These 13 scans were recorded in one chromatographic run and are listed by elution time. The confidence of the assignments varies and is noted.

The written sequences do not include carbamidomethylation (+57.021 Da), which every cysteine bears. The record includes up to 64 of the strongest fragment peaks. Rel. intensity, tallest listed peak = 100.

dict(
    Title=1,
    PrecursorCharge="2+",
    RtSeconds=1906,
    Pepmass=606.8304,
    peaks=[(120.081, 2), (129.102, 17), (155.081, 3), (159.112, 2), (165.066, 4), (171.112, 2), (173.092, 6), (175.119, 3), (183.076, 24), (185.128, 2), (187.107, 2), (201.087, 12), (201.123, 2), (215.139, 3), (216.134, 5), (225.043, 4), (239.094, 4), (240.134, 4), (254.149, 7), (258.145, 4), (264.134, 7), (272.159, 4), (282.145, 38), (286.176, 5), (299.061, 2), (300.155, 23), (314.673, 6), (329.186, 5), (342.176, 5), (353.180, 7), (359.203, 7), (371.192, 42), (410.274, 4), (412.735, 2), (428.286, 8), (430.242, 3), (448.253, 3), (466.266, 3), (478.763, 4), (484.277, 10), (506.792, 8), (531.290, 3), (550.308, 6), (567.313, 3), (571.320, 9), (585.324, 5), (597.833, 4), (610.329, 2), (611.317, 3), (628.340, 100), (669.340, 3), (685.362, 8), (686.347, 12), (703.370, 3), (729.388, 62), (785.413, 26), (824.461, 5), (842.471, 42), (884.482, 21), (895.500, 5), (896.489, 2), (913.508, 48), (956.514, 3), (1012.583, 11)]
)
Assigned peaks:
| m/z | ion |
|---|---|
| 175.12 | y(1) +R |
| 359.20 | y(3) +PS |
| 430.24 | y(4) +A |
| 531.29 | y(5) +T |
| 628.34 | y(6) +P |
| 314.67 | y(6)²⁺ |
| 729.39 | y(7) +T |
| 842.47 | y(8) +L |
| 913.51 | y(9) +A |
| 1012.58 | y(10) +V |
| 506.79 | y(10)²⁺ |
| 550.31 | y(11)²⁺ +S |
| 201.09 | b(2) +[Acetyl]-AS |
| 300.16 | b(3) +V |
| 371.19 | b(4) +A |
| 484.28 | b(5) +L |
| 585.32 | b(6) +T |
| 342.18 | y(3)-NH3 |
| 610.33 | y(6)-H2O |
| 611.32 | y(6)-NH3 |
| 824.46 | y(8)-H2O |
| 412.74 | y(8)-H2O²⁺ |
| 895.50 | y(9)-H2O |
| 896.49 | y(9)-NH3 |
| 448.25 | y(9)-H2O²⁺ |
| 183.08 | b(2)-H2O |
| 282.15 | b(3)-H2O |
| 353.18 | b(4)-H2O |
| 466.27 | b(5)-H2O |
| 567.31 | b(6)-H2O |
| 173.09 | a(2) |
| 272.16 | a(3) |
| 159.11 | int. SV-CO |
| 171.11 | int. VA |
| 185.13 | int. AL |
| 187.11 | int. SV |
| 215.14 | int. LT |
| 240.13 | int. SVA-H2O |
| 258.15 | int. SVA |
| 286.18 | int. ALT |
Best candidate: [Acetyl]-ASVALTPTAPSR
How sure: confident, 99%
Modifications: acetylation on the N-terminus | Calculated monoisotopic mass: 1211.6510 Da | Observed mass: 1211.646 Da

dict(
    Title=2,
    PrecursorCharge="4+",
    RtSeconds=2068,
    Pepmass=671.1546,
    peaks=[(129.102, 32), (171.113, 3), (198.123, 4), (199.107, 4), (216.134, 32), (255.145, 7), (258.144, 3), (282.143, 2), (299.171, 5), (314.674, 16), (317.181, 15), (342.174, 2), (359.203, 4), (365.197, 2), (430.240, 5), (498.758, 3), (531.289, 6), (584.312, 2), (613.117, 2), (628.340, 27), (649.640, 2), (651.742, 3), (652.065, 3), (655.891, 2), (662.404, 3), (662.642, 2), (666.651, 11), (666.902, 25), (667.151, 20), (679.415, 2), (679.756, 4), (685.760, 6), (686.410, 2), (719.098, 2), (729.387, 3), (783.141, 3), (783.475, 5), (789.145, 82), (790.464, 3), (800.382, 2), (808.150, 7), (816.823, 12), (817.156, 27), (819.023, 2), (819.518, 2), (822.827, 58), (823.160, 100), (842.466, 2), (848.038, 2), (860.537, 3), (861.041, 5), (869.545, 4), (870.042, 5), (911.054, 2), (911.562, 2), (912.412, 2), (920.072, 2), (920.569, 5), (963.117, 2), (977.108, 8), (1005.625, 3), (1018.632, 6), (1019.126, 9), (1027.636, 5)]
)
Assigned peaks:
| m/z | ion |
|---|---|
| 359.20 | y(3) +PSR |
| 430.24 | y(4) +A |
| 531.29 | y(5) +T |
| 628.34 | y(6) +P |
| 314.67 | y(6)²⁺ |
| 729.39 | y(7) +T |
| 365.20 | y(7)²⁺ |
| 842.47 | y(8) +L |
| 719.10 | y(20)³⁺ |
| 789.15 | y(22)³⁺ +PL |
| 822.83 | y(23)³⁺ +T |
| 216.13 | b(2) +SK |
| 317.18 | b(3) +T |
| 920.57 | b(17)²⁺ |
| 977.11 | b(18)²⁺ +L |
| 651.74 | b(18)³⁺ |
| 1027.64 | b(19)²⁺ +T |
| 342.17 | y(3)-NH3 |
| 198.12 | b(2)-H2O |
| 199.11 | b(2)-NH3 |
| 299.17 | b(3)-H2O |
| 679.42 | b(7)-H2O |
| 911.56 | b(17)-H2O²⁺ |
| 1018.63 | b(19)-H2O²⁺ |
| 1019.13 | b(19)-NH3²⁺ |
| 666.65 | parent-H2O⁴⁺ |
| 666.90 | parent-NH3⁴⁺ |
| 171.11 | int. VA |
| 258.14 | int. ASV |
| 667.15 | parent-NH3⁴⁺+i |
| 823.16 | y(23)³⁺+i |
Best candidate: SKTPLVARKKVFRASVALTPTAPSR
How sure: probable, 90%
Modifications: none | Calculated monoisotopic mass: 2680.5864 Da | Observed mass: 2680.589 Da

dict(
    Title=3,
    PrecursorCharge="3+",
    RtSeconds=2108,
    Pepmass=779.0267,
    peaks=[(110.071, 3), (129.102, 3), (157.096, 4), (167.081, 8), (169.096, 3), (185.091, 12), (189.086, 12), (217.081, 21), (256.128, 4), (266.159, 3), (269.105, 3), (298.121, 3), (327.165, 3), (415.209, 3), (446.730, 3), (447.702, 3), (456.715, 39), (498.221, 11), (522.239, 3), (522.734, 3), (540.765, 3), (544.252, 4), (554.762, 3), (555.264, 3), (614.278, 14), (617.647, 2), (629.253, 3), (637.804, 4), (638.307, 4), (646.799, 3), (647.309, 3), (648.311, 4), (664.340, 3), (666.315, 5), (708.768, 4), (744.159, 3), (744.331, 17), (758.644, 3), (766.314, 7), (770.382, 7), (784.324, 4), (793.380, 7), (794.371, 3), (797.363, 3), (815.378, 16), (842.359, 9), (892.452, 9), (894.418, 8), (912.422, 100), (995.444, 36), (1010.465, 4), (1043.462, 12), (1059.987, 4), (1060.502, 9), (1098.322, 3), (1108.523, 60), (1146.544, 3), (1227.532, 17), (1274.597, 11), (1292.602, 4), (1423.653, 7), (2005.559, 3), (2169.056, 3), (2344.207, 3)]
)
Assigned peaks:
| m/z | ion |
|---|---|
| 415.21 | y(3) +MHK |
| 544.25 | y(4) +E |
| 744.33 | y(6) +AE |
| 815.38 | y(7) +A |
| 912.42 | y(8) +P |
| 456.72 | y(8)²⁺ |
| 1043.46 | y(9) +M |
| 522.24 | y(9)²⁺ |
| 1227.53 | y(11) +PS |
| 614.28 | y(11)²⁺ |
| 1010.47 | y(18)²⁺ |
| 1059.99 | y(19)²⁺ +V |
| 217.08 | b(2) +SE |
| 995.44 | b(9) |
| 498.22 | b(9)²⁺ |
| 1108.52 | b(10) +L |
| 554.76 | b(10)²⁺ |
| 1292.60 | b(12) +PS |
| 646.80 | b(12)²⁺ |
| 1423.65 | b(13) +M |
| 129.10 | y(1)-H2O |
| 266.16 | y(2)-H2O |
| 797.36 | y(7)-H2O |
| 894.42 | y(8)-H2O |
| 447.70 | y(8)-H2O²⁺ |
| 1274.60 | b(12)-H2O |
| 637.80 | b(12)-H2O²⁺ |
| 638.31 | b(12)-NH3²⁺ |
| 189.09 | a(2) |
| 157.10 | int. PS-CO |
| 167.08 | int. PS-H2O |
| 169.10 | int. PA |
| 185.09 | int. PS |
| 269.11 | int. MH |
| 110.07 | immonium H |
| 555.26 | b(10)²⁺+i |
Best candidate: SEVEEGHGK[Acetyl]LPSMPAAEEMHK
How sure: likely, 75%
Other contenders: [Acetyl]-SEVEEGHGKLPSMPAAEEMHK (unlikely, 25%)
Observed mass: 2334.058 Da

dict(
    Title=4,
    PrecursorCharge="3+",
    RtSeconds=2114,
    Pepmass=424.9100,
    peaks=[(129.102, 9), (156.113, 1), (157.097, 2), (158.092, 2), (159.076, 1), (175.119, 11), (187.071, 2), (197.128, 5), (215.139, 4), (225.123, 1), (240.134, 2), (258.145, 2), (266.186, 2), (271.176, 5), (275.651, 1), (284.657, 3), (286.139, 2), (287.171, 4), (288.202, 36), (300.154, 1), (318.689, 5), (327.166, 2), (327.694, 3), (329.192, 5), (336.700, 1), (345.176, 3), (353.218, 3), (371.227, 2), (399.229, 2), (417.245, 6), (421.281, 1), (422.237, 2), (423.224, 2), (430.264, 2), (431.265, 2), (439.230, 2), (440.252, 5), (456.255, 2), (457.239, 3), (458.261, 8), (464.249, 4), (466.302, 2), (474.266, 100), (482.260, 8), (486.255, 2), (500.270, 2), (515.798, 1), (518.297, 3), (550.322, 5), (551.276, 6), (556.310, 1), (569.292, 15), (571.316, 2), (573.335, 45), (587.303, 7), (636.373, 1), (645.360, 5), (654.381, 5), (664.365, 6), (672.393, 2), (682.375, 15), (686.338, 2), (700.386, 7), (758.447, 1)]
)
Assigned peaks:
| m/z | ion |
|---|---|
| 175.12 | y(1) +R |
| 288.20 | y(2) +I |
| 417.25 | y(3) +E |
| 474.27 | y(4) +G |
| 573.34 | y(5) +V |
| 287.17 | y(5)²⁺ |
| 515.80 | y(9)²⁺ |
| 371.23 | b(3) +EIK |
| 500.27 | b(4) +E |
| 587.30 | b(5) +S |
| 700.39 | b(6) +I |
| 158.09 | y(1)-NH3 |
| 271.18 | y(2)-NH3 |
| 456.26 | y(4)-H2O |
| 457.24 | y(4)-NH3 |
| 556.31 | y(5)-NH3 |
| 225.12 | b(2)-H2O |
| 353.22 | b(3)-H2O |
| 482.26 | b(4)-H2O |
| 569.29 | b(5)-H2O |
| 682.38 | b(6)-H2O |
| 215.14 | a(2) |
| 672.39 | a(6) |
| 129.10 | int. VG-CO |
| 157.10 | int. VG |
| 159.08 | int. GE-CO |
| 187.07 | int. GE |
| 240.13 | int. KE-H2O |
| 258.15 | int. KE |
| 286.14 | int. VGE |
| 300.15 | int. GEI |
| 327.17 | int. KES-H2O |
| 345.18 | int. KES |
| 458.26 | int. IKES |
Best candidate: EIKESIVGEIR
How sure: confident, 99%
Modifications: none | Calculated monoisotopic mass: 1271.7085 Da | Observed mass: 1271.708 Da

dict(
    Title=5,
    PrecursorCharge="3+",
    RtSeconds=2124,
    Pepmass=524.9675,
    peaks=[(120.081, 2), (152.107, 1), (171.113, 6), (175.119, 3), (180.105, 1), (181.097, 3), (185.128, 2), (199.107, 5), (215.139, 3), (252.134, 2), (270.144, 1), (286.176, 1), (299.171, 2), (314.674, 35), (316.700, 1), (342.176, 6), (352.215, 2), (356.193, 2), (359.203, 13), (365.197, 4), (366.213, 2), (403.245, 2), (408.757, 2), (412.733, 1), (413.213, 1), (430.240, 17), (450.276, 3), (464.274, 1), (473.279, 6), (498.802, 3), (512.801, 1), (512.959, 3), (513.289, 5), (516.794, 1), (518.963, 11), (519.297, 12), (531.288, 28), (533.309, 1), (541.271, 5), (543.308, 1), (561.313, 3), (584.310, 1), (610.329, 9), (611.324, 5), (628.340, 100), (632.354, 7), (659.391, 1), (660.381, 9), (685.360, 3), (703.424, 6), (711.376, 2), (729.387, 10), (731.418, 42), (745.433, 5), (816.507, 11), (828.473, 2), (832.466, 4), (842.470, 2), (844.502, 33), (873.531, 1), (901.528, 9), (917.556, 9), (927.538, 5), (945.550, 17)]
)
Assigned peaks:
| m/z | ion |
|---|---|
| 175.12 | y(1) +R |
| 359.20 | y(3) +PS |
| 180.11 | y(3)²⁺ |
| 430.24 | y(4) +A |
| 531.29 | y(5) +T |
| 628.34 | y(6) +P |
| 314.67 | y(6)²⁺ |
| 729.39 | y(7) +T |
| 365.20 | y(7)²⁺ |
| 842.47 | y(8) +L |
| 403.25 | b(3) +VFR |
| 561.31 | b(5) +AS |
| 660.38 | b(6) +V |
| 731.42 | b(7) +A |
| 366.21 | b(7)²⁺ |
| 844.50 | b(8) +L |
| 945.55 | b(9) +T |
| 473.28 | b(9)²⁺ |
| 342.18 | y(3)-NH3 |
| 413.21 | y(4)-NH3 |
| 610.33 | y(6)-H2O |
| 711.38 | y(7)-H2O |
| 356.19 | y(7)-H2O²⁺ |
| 412.73 | y(8)-H2O²⁺ |
| 543.31 | b(5)-H2O |
| 927.54 | b(9)-H2O |
| 464.27 | b(9)-H2O²⁺ |
| 512.80 | b(10)-H2O²⁺ |
| 513.29 | b(10)-NH3²⁺ |
| 703.42 | a(7) |
| 816.51 | a(8) |
| 917.56 | a(9) |
| 518.96 | parent-H2O³⁺ |
| 171.11 | int. VA |
| 181.10 | int. TP-H2O |
| 185.13 | int. AL |
| 199.11 | int. TP |
| 215.14 | int. LT |
| 252.13 | int. PTA-H2O |
| 270.14 | int. PTA |
| 286.18 | int. ALT |
| 120.08 | immonium F |
| 519.30 | parent-H2O³⁺+i |
Best candidate: VFRASVALTPTAPSR
How sure: confident, 99%
Modifications: none | Calculated monoisotopic mass: 1571.8784 Da | Observed mass: 1571.881 Da

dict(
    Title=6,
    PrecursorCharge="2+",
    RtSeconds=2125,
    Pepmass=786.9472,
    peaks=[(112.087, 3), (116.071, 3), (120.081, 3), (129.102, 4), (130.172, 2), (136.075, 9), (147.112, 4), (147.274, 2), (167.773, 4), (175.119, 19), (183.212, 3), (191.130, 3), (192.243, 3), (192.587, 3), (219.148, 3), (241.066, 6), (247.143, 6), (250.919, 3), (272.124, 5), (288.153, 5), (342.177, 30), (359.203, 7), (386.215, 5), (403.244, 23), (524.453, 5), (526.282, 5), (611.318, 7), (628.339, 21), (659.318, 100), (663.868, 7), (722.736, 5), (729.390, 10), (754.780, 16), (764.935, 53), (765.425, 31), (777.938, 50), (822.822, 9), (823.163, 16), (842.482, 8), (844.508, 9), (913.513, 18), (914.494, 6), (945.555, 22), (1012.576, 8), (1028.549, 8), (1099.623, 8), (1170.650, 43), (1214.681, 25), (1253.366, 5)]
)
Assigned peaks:
| m/z | ion |
|---|---|
| 175.12 | y(1) +R |
| 359.20 | y(3) +PS |
| 628.34 | y(6) +PTA |
| 729.39 | y(7) +T |
| 842.48 | y(8) +L |
| 913.51 | y(9) +A |
| 1012.58 | y(10) +V |
| 1099.62 | y(11) +S |
| 1170.65 | y(12) +A |
| 663.87 | y(13)²⁺ +R |
| 247.14 | b(2) +VF |
| 403.24 | b(3) +R |
| 844.51 | b(8) |
| 945.56 | b(9) +T |
| 1214.68 | b(12) +PTA |
| 342.18 | y(3)-NH3 |
| 611.32 | y(6)-NH3 |
| 386.22 | b(3)-NH3 |
| 219.15 | a(2) |
| 777.94 | parent-H2O²⁺ |
| 112.09 | immonium R-NH3 |
| 120.08 | immonium F |
Best candidate: VFRASVALTPTAPSR
How sure: confident, 99%
Modifications: none | Calculated monoisotopic mass: 1571.8784 Da | Observed mass: 1571.880 Da

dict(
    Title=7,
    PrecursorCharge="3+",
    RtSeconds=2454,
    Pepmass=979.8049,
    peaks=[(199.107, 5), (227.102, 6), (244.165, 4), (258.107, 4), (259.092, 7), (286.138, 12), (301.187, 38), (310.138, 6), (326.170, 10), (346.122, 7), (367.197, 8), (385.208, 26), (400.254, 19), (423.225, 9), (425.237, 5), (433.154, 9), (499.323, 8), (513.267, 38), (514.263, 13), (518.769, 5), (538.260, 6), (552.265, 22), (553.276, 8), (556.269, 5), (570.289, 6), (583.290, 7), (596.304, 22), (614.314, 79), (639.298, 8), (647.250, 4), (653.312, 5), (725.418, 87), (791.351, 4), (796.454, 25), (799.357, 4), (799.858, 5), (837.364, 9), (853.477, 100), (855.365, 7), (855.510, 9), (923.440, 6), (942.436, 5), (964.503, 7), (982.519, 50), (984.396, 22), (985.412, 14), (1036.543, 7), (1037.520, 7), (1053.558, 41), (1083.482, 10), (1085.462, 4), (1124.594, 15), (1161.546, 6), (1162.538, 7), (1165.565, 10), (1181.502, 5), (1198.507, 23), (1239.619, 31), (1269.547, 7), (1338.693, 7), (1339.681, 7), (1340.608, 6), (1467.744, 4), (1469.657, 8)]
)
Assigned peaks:
| m/z | ion |
|---|---|
| 244.17 | y(2) +PK |
| 301.19 | y(3) +G |
| 400.25 | y(4) +V |
| 499.32 | y(5) +V |
| 725.42 | y(7) +PE |
| 796.45 | y(8) +A |
| 853.48 | y(9) +G |
| 982.52 | y(10) +E |
| 1053.56 | y(11) +A |
| 1124.59 | y(12) +A |
| 1239.62 | y(13) +D |
| 1338.69 | y(14) +V |
| 1161.55 | y(23)²⁺ |
| 964.50 | y(10)-H2O |
| 518.77 | y(11)-NH3²⁺ |
| 199.11 | int. TP |
| 227.10 | int. PE |
| 258.11 | int. DAA |
| 259.09 | int. EE |
| 286.14 | int. VDA |
| 310.14 | int. PPD |
| 326.17 | int. PDL |
| 346.12 | int. SEE |
| 385.21 | int. EVVG |
| 423.23 | int. PPDL |
| 425.24 | int. PEVV |
| 433.15 | int. ESSE |
| 552.27 | int. PPDLE |
| 639.30 | int. PPDLES |
Best candidate: [Acetyl]-TGSVQTPPDLESSEEVDAAEGAPEVVGPK
How sure: probable, 90%
Modifications: acetylation on the N-terminus | Calculated monoisotopic mass: 2936.3775 Da | Observed mass: 2936.393 Da

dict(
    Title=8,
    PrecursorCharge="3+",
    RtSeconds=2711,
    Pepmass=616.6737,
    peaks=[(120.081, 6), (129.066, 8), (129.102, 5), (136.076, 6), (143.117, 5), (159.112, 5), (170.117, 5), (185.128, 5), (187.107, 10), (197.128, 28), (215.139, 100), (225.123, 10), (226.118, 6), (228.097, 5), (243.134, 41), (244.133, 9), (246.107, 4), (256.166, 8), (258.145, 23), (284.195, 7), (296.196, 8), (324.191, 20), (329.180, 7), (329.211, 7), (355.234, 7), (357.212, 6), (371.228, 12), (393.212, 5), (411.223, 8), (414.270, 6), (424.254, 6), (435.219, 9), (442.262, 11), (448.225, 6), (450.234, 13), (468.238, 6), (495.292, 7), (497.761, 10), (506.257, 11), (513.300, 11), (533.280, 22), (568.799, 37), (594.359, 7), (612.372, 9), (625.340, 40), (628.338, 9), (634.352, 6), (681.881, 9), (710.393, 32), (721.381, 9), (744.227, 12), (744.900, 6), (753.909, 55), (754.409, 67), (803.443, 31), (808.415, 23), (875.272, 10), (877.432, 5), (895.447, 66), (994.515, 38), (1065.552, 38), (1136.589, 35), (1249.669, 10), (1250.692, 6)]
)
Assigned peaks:
| m/z | ion |
|---|---|
| 435.22 | y(4) |
| 506.26 | y(5) +A |
| 634.35 | y(6) +K |
| 721.38 | y(7) +S |
| 808.42 | y(8) +S |
| 895.45 | y(9) +S |
| 448.23 | y(9)²⁺ |
| 994.52 | y(10) +V |
| 497.76 | y(10)²⁺ |
| 1065.55 | y(11) +A |
| 533.28 | y(11)²⁺ |
| 1136.59 | y(12) +A |
| 568.80 | y(12)²⁺ |
| 1249.67 | y(13) +L |
| 625.34 | y(13)²⁺ |
| 681.88 | y(14)²⁺ +L |
| 710.39 | y(15)²⁺ +G |
| 753.91 | y(16)²⁺ +S |
| 803.44 | y(17)²⁺ +V |
| 243.13 | b(2) +EI |
| 129.10 | y(1)-H2O |
| 877.43 | y(9)-H2O |
| 744.90 | y(16)-H2O²⁺ |
| 225.12 | b(2)-H2O |
| 324.19 | b(3)-H2O |
| 411.22 | b(4)-H2O |
| 215.14 | a(2) |
| 159.11 | int. VS-CO |
| 185.13 | int. LA |
| 187.11 | int. VS |
| 256.17 | int. LAA |
| 258.15 | int. SGL |
| 284.20 | int. GLL |
| 329.18 | int. AAVS |
| 355.23 | int. GLLA |
| 357.21 | int. IVSG |
| 371.23 | int. SGLL |
| 754.41 | y(16)²⁺+i |
Best candidate: EIVSGLLAAVSSSKASNSK
How sure: confident, 99%
Modifications: none | Calculated monoisotopic mass: 1847.0000 Da | Observed mass: 1846.999 Da

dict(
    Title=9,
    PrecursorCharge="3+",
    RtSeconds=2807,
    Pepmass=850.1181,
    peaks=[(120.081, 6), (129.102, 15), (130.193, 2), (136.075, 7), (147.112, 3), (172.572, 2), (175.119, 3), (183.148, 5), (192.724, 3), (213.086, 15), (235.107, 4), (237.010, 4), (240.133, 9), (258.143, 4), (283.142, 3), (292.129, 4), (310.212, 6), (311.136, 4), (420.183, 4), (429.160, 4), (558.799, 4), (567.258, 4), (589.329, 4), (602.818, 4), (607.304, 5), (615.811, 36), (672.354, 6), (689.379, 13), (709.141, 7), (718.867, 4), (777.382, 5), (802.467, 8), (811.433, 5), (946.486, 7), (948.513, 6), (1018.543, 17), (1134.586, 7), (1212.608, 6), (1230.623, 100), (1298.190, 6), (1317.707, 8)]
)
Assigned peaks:
| m/z | ion |
|---|---|
| 147.11 | y(1) +K |
| 689.38 | y(6) |
| 802.47 | y(7) +L |
| 1018.54 | y(9) +SE |
| 1230.62 | y(11) +PD |
| 615.81 | y(11)²⁺ |
| 672.35 | y(12)²⁺ +L |
| 258.14 | b(2) +EK |
| 602.82 | b(10)²⁺ |
| 1317.71 | b(11) +L |
| 129.10 | y(1)-H2O |
| 1212.61 | y(11)-H2O |
| 607.30 | y(11)-NH3²⁺ |
| 240.13 | b(2)-H2O |
| 213.09 | int. PD |
| 283.14 | int. FY-CO |
| 292.13 | int. YQ |
| 310.21 | int. PIV |
| 311.14 | int. FY |
| 420.18 | int. YQQ |
| 429.16 | int. PDSE |
| 567.26 | int. FYQQ |
| 120.08 | immonium F |
| 136.08 | immonium Y |
Best candidate: EKPIVFYQQALPDSELTQEALK with an M+1 precursor
How sure: probable, 90%
Modifications: none | Calculated monoisotopic mass: 2546.3268 Da | Observed mass: 2547.332 Da (M+1 peak)

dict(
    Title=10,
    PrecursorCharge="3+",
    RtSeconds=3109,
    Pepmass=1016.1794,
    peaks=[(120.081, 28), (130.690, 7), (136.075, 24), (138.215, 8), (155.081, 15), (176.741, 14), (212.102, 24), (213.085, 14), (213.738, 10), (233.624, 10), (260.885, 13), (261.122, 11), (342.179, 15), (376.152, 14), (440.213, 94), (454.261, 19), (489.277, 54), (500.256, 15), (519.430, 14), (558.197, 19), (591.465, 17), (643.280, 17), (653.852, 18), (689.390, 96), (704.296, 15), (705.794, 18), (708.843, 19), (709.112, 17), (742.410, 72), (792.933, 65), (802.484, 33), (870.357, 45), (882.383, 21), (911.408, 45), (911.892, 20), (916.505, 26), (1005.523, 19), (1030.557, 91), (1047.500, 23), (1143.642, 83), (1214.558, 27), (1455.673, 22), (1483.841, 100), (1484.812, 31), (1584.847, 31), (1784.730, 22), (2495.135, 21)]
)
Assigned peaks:
| m/z | ion |
|---|---|
| 489.28 | y(4) |
| 689.39 | y(6) +SI |
| 802.48 | y(7) +L |
| 916.51 | y(8) +N |
| 1030.56 | y(9) +N |
| 1143.64 | y(10) +I |
| 1483.84 | y(14) |
| 742.41 | y(14)²⁺ |
| 1584.85 | y(15) +T |
| 792.93 | y(15)²⁺ |
| 643.28 | b(6)-NH3 |
| 155.08 | int. PG |
| 212.10 | int. PN |
| 213.09 | int. DP |
| 261.12 | int. YP |
| 440.21 | int. PNID |
| 454.26 | int. PGSVI |
| 136.08 | immonium Y |
Best candidate: GYPNIDPETDPYVTPGSVINNLSINTVR with an M+1 precursor
How sure: probable, 90%
Modifications: none | Calculated monoisotopic mass: 3044.5091 Da | Observed mass: 3045.516 Da (M+1 peak)

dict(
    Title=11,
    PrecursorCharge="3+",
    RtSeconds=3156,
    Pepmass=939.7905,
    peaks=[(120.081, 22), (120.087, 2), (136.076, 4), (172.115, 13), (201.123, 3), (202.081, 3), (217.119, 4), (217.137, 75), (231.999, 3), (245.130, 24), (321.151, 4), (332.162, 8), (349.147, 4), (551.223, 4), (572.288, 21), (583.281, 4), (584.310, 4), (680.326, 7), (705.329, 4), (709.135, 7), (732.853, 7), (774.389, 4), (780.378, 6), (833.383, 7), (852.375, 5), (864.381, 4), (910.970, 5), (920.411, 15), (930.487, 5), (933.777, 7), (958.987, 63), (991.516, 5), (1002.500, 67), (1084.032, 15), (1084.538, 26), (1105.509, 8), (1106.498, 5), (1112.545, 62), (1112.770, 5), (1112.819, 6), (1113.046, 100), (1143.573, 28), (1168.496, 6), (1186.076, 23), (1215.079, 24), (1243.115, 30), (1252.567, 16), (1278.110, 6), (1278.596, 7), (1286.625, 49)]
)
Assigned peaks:
| m/z | ion |
|---|---|
| 1143.57 | y(11) |
| 572.29 | y(11)²⁺ |
| 680.33 | y(13)²⁺ +TD |
| 780.38 | y(15)²⁺ +SI |
| 958.99 | y(18)²⁺ +PFL |
| 1002.50 | y(19)²⁺ +S |
| 1084.03 | y(20)²⁺ +Y |
| 1112.55 | y(21)²⁺ +G |
| 1186.08 | y(22)²⁺ +F |
| 1243.12 | y(24)²⁺ +GG |
| 1286.63 | y(25)²⁺ +S |
| 245.13 | b(2) +ML |
| 332.16 | b(3) +S |
| 1278.11 | b(25)²⁺ |
| 217.14 | a(2) |
| 933.78 | parent-NH3³⁺ |
| 201.12 | int. LS |
| 202.08 | int. SGG |
| 120.08 | immonium F |
| 136.08 | immonium Y |
| 1084.54 | y(20)²⁺+i |
| 1113.05 | y(21)²⁺+i |
Best candidate: MLSGGFGYSPFLSITDGNMPGTRPASR with an M+1 precursor
How sure: probable, 90%
Modifications: none | Calculated monoisotopic mass: 2815.3422 Da | Observed mass: 2816.350 Da (M+1 peak)

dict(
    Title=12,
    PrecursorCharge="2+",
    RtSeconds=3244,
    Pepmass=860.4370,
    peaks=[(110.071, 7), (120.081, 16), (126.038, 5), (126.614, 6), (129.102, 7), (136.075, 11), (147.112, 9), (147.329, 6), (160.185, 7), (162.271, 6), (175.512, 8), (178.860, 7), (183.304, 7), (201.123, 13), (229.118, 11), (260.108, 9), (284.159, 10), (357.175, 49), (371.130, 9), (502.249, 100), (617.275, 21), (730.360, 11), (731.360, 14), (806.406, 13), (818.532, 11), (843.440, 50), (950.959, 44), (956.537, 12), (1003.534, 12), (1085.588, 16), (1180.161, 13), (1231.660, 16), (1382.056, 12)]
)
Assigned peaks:
| m/z | ion |
|---|---|
| 147.11 | y(1) +K |
| 502.25 | y(4) +PEE |
| 617.28 | y(5) +D |
| 730.36 | y(6) +L |
| 843.44 | y(7) +L |
| 956.54 | y(8) +I |
| 1231.66 | y(10) +FQ |
| 229.12 | b(2) +VE |
| 357.18 | b(3) +Q |
| 129.10 | y(1)-H2O |
| 201.12 | a(2) |
| 260.11 | int. QM |
| 120.08 | immonium F |
| 731.36 | y(6)+i |
Best candidate: VEQMFQILLDPEEK with an M+1 precursor
How sure: probable, 90%
Modifications: none | Calculated monoisotopic mass: 1717.8597 Da | Observed mass: 1718.859 Da (M+1 peak)

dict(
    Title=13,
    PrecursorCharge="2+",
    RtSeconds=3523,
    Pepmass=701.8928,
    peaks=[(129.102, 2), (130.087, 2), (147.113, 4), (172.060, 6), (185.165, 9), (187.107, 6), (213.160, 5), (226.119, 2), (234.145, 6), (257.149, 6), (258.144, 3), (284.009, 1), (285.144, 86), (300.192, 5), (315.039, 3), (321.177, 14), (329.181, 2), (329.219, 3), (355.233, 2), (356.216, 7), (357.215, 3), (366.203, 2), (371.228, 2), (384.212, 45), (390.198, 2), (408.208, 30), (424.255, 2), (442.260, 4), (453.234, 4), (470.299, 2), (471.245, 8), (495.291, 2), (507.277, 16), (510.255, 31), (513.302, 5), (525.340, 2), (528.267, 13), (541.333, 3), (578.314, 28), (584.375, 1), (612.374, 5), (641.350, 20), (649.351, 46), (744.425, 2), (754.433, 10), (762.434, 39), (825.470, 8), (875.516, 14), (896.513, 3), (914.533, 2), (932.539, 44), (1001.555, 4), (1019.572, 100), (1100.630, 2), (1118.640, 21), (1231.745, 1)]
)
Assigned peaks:
| m/z | ion |
|---|---|
| 147.11 | y(1) +K |
| 234.15 | y(2) +S |
| 321.18 | y(3) +S |
| 408.21 | y(4) +S |
| 507.28 | y(5) +V |
| 578.31 | y(6) +A |
| 649.35 | y(7) +A |
| 762.43 | y(8) +L |
| 875.52 | y(9) +L |
| 932.54 | y(10) +G |
| 1019.57 | y(11) +S |
| 1118.64 | y(12) +V |
| 172.06 | b(1) +[Acetyl]-E |
| 285.14 | b(2) +I |
| 384.21 | b(3) +V |
| 471.25 | b(4) +S |
| 528.27 | b(5) +G |
| 641.35 | b(6) +L |
| 754.43 | b(7) +L |
| 825.47 | b(8) +A |
| 896.51 | b(9) +A |
| 129.10 | y(1)-H2O |
| 130.09 | y(1)-NH3 |
| 390.20 | y(4)-H2O |
| 744.43 | y(8)-H2O |
| 914.53 | y(10)-H2O |
| 1001.56 | y(11)-H2O |
| 1100.63 | y(12)-H2O |
| 366.20 | b(3)-H2O |
| 453.23 | b(4)-H2O |
| 510.26 | b(5)-H2O |
| 257.15 | a(2) |
| 356.22 | a(3) |
| 185.17 | int. IV-CO |
| 187.11 | int. VS |
| 213.16 | int. IV |
| 258.14 | int. SGL |
| 300.19 | int. IVS |
| 329.18 | int. AAVS |
| 355.23 | int. GLLA |
| 357.22 | int. IVSG |
| 371.23 | int. SGLL |
Best candidate: [Acetyl]-EIVSGLLAAVSSSK
How sure: confident, 99%
Modifications: acetylation on the N-terminus | Calculated monoisotopic mass: 1401.7715 Da | Observed mass: 1401.771 Da

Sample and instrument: Sample source (organism): Homo sapiens. Cleavage enzyme: trypsin. The technique used to fragment the peptides was HCD.